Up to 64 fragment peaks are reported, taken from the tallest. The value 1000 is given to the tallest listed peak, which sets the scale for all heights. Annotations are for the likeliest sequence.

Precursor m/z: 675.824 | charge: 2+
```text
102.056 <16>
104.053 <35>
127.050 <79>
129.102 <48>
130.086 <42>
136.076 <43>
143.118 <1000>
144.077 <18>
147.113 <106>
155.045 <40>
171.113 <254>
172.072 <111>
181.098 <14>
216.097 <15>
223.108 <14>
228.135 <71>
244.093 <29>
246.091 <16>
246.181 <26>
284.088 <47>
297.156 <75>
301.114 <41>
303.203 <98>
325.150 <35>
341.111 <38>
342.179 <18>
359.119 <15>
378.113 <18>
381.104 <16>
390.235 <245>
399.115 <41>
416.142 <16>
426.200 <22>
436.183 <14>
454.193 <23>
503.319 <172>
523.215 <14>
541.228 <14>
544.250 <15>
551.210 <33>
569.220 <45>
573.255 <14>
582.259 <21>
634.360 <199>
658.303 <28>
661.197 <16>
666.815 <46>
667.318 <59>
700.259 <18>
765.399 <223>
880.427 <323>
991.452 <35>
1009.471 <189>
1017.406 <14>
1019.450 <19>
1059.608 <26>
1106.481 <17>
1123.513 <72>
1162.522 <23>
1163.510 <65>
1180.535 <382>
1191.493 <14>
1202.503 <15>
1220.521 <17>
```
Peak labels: 147.113 -> y1 +K | 246.181 -> y2 +V | 303.203 -> y3 +G | 390.235 -> y4 +S | 503.319 -> y5 +L | 634.360 -> y6 +M | 765.399 -> y7 +M | 880.427 -> y8 +D | 1009.471 -> y9 +E | 1123.513 -> y10 +N | 1180.535 -> y11 +G | 171.113 -> b2 +GI | 228.135 -> b3 +G | 342.179 -> b4 +N | 129.102 -> y1-H2O | 130.086 -> y1-NH3 | 991.452 -> y9-H2O | 1106.481 -> y10-NH3 | 1162.522 -> y11-H2O | 1163.510 -> y11-NH3 | 582.259 -> y11-NH3++ | 325.150 -> b4-NH3 | 454.193 -> b5-NH3 | 569.220 -> b6-NH3 | 700.259 -> b7-NH3 | 143.118 -> a2 | 666.815 -> precursor-H2O++ | 144.077 -> internal-GN-CO | 172.072 -> internal-GN | 216.097 -> internal-NE-CO | 244.093 -> internal-NE | 301.114 -> internal-GNE | 341.111 -> internal-NED-H2O | 359.119 -> internal-NED | 378.113 -> internal-DMM | 416.142 -> internal-GNED | 102.056 -> immonium E | 104.053 -> immonium M | 667.318 -> precursor-H2O++ M+1
Candidate: GIGNEDMMLSGVK - secure
PTMs: none
Formula: C55H95N15O20S2
Explained intensity: 86%
Species: Photorhabdus laumondii
Neutral mass: 1349.633 Da
Residues the ladder does not order: G1-I2

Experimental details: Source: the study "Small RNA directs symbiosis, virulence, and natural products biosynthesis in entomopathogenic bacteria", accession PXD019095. organism=Photorhabdus laumondii. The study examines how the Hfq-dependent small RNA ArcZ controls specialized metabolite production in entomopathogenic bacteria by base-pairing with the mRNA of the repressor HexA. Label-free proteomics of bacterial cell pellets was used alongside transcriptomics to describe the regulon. Protease used: trypsin. The peptides were measured on Q Exactive.